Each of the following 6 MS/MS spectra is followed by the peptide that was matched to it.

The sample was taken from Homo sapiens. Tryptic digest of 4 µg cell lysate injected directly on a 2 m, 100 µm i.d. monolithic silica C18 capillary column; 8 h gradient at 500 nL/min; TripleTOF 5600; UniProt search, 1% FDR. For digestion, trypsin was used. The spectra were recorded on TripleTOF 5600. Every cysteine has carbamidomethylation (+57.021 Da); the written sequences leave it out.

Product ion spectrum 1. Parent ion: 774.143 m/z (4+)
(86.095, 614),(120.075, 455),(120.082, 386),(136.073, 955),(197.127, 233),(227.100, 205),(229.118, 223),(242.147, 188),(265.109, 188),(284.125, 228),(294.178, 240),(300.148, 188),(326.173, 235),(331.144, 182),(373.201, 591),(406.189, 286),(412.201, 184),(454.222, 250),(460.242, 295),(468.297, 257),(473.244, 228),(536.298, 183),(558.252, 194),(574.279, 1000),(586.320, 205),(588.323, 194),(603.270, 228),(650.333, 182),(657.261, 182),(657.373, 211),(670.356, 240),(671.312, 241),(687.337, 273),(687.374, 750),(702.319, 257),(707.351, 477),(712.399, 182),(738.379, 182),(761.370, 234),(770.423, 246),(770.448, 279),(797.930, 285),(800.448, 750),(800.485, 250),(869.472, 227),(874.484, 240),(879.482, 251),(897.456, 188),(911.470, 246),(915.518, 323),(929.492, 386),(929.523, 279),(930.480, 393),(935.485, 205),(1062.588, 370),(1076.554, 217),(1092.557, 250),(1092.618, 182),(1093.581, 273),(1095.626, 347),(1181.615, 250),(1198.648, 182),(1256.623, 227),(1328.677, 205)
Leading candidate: LPFLDIAPLDIGGADQEFFVDIGPVCFK
P(correct): 90%
Bond coverage: 8 of 27; Protein's organism: Homo sapiens
Labelled peaks: y_2 294.18 | y_5 650.33 | y_6 707.35 | y_10 1181.62 | y_11 1328.68 | b_5 586.32 | b_7 770.45 | b_10 1095.63 | imm. L/I 86.10 | imm. F 120.08

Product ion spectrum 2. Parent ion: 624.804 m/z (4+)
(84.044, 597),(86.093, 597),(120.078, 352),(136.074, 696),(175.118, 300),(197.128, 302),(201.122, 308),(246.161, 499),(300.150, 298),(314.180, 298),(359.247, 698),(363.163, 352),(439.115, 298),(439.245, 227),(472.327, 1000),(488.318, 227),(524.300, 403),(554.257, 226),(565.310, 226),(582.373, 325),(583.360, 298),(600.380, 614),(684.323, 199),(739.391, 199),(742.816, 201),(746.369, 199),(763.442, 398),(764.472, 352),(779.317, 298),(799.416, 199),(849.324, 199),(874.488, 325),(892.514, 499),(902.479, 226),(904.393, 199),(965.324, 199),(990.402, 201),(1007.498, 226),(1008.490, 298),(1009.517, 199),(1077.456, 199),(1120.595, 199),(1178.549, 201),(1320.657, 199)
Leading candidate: GADFDSWGQLVEAIDEYQILAR
P(correct): 90%
Bond coverage: 8 of 21; Protein's organism: Homo sapiens
Labelled peaks: y_1 175.12 | y_4 472.33 | y_5 600.38 | y_6 763.44 | y_8 1007.50 | y_9 1120.60 | y_11 1320.66 | b_10 1077.46 | y_5-NH3 583.36 | imm. E-H2O 84.04 | imm. F 120.08 | imm. Y 136.07

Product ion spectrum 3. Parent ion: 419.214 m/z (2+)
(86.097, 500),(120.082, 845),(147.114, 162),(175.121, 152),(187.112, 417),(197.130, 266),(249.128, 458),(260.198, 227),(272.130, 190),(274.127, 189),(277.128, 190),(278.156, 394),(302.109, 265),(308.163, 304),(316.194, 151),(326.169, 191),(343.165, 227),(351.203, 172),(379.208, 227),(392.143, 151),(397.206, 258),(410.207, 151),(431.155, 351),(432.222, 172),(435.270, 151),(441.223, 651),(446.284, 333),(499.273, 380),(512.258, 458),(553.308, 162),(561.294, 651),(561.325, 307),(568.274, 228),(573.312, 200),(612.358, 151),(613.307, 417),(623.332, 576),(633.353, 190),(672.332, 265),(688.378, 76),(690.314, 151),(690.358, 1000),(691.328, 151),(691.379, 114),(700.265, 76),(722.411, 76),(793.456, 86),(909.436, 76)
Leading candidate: (pyro)-QLTAYMK
P(correct): 99%
Bond coverage: 5 of 6; Protein's organism: Homo sapiens
Labelled peaks: y_1 147.11 | y_2 278.16 | y_3 441.22 | y_4 512.26 | y_5 613.31 | b_3 326.17 | b_4 397.21 | b_6 691.33 | b_3-H2O 308.16 | b_4-H2O 379.21 | a_2 197.13 | p-H2O++ 410.21 | imm. L/I 86.10

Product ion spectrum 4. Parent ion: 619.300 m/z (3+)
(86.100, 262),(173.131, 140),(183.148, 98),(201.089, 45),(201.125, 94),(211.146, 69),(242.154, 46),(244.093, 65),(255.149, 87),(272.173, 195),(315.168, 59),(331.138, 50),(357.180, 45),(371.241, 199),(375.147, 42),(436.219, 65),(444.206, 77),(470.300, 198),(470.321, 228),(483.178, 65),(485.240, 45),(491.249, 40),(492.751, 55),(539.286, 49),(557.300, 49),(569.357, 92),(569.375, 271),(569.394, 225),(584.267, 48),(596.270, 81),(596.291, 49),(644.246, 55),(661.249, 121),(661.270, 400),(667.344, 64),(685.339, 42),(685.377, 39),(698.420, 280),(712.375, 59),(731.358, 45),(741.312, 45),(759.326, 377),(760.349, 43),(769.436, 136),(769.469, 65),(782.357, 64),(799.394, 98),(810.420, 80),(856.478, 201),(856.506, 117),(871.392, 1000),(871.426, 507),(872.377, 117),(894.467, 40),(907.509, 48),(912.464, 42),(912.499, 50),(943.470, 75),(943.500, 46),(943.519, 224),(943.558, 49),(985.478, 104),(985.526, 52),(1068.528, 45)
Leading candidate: THEDLYIIPIPNCDR
P(correct): 90%
Bond coverage: 6 of 14; Protein's organism: Homo sapiens
Labelled peaks: y_5 661.27 | y_5++ 331.14 | y_7 871.43 | y_8++ 492.75 | b_4 483.18 | b_5 596.27 | b_6 759.33 | y_5-NH3 644.25 | b_6-H2O 741.31

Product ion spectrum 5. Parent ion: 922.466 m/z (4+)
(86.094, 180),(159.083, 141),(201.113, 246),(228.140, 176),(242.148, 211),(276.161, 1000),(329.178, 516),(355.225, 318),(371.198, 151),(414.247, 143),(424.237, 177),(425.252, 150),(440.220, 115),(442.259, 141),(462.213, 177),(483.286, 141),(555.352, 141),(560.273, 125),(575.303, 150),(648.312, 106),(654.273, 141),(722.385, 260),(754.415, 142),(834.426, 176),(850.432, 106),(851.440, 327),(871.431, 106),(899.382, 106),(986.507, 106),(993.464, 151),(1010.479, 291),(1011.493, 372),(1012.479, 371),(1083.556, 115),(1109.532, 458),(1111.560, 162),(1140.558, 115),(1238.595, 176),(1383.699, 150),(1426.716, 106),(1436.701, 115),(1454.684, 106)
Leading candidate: TVQLIQALEEVQEFHQLESNLQVCQFLADTR
P(correct): 90%
Bond coverage: 9 of 30; Protein's organism: Homo sapiens
Labelled peaks: y_2 276.16 | y_5 575.30 | y_6 722.39 | y_7 850.43 | y_8 1010.48 | y_9 1109.53 | b_3 329.18 | b_4 442.26 | b_5 555.35 | y_8-NH3 993.46 | QLIQ internal 483.29 | imm. L/I 86.09

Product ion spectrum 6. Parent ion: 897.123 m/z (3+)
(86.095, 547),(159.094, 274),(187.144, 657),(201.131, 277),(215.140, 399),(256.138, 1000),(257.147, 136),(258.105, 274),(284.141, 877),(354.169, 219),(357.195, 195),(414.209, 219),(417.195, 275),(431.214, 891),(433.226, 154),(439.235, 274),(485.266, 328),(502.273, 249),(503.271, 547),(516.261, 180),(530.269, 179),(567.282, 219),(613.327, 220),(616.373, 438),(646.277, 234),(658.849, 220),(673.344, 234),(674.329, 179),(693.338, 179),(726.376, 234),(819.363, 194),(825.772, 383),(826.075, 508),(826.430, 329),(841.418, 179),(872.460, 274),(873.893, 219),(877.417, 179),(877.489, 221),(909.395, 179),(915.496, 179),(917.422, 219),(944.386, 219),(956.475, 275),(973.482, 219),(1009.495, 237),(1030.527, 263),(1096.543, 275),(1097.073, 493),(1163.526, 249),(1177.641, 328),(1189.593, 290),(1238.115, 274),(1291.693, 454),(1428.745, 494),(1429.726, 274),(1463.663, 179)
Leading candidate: TIPWFVSDTTIHDFNWLIEQVK
P(correct): 90%
Bond coverage: 8 of 21; Protein's organism: Homo sapiens
Labelled peaks: y_5 616.37 | y_10 1291.69 | y_11 1428.75 | y_14++ 872.46 | y_16++ 973.48 | y_18++ 1096.54 | y_19++ 1189.59 | y_20++ 1238.12 | b_2 215.14 | y_4-H2O 485.27 | a_2 187.14 | DTTI internal 431.21 | WFV internal 433.23 | imm. L/I 86.10 | imm. W 159.09